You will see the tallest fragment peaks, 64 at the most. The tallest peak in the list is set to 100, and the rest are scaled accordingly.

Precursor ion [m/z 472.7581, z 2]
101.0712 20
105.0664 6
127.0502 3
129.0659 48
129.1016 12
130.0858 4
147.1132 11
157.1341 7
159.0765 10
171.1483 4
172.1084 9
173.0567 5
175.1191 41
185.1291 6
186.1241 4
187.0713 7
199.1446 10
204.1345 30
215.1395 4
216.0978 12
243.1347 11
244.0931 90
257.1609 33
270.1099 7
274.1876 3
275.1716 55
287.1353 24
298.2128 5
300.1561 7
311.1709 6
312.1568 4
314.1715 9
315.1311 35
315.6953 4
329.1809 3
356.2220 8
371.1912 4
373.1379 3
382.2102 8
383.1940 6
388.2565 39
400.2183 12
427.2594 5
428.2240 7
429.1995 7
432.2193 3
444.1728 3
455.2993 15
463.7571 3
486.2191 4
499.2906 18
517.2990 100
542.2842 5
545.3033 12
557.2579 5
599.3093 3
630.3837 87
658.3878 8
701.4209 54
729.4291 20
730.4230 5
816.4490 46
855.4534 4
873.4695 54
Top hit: AGDAIEIAGK [high, 99%]
PTMs: none | Monoisotopic mass: 943.4975 Da | Intensity explained: 78% | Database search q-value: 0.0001 | Protein match: CDC48 cell division cycle protein family member (MMP0176, Q6M0U2) | Order not fixed by the main ion series: none
Assignments:
| m/z | ion |
|---|---|
| 147.1132 | y(1) |
| 204.1345 | y(2) |
| 275.1716 | y(3) |
| 388.2565 | y(4) |
| 517.2990 | y(5) |
| 630.3837 | y(6) |
| 315.6953 | y(6)^2 |
| 701.4209 | y(7) |
| 816.4490 | y(8) |
| 873.4695 | y(9) |
| 129.0659 | b(2) |
| 244.0931 | b(3) |
| 315.1311 | b(4) |
| 557.2579 | b(6) |
| 129.1016 | y(1)-H2O |
| 130.0858 | y(1)-NH3 |
| 186.1241 | y(2)-H2O |
| 257.1609 | y(3)-H2O |
| 499.2906 | y(5)-H2O |
| 400.2183 | y(8)-NH3^2 |
| 855.4534 | y(9)-H2O |
| 101.0712 | a(2) |
| 216.0978 | a(3) |
| 157.1341 | internal-AI-CO |
| 159.0765 | internal-DA-CO |
| 173.0567 | internal-GD |
| 185.1291 | internal-AI |
| 187.0713 | internal-DA |
| 215.1395 | internal-IE-CO |
| 243.1347 | internal-IE |
| 300.1561 | internal-DAI |
| 314.1715 | internal-AIE |
| 371.1912 | internal-EIAG |
| 427.2594 | internal-AIEI |
| 429.1995 | internal-DAIE |
Probable co-eluting peptide: SQAILDAAR (2+, m/z 472.76): y(1) 175.1191, b(3) 287.1353, y(4) 432.2193, y(5) 545.3033, y(6) 658.3878, y(7) 729.4291

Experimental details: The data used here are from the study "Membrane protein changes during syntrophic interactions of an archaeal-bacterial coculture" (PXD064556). Organisms in this study: Nitratidesulfovibrio vulgaris str. Hildenborough and Methanococcus maripaludis S2. Digest: trypsin. Fragment spectra were generated by HCD and measured on Orbitrap Exploris 480.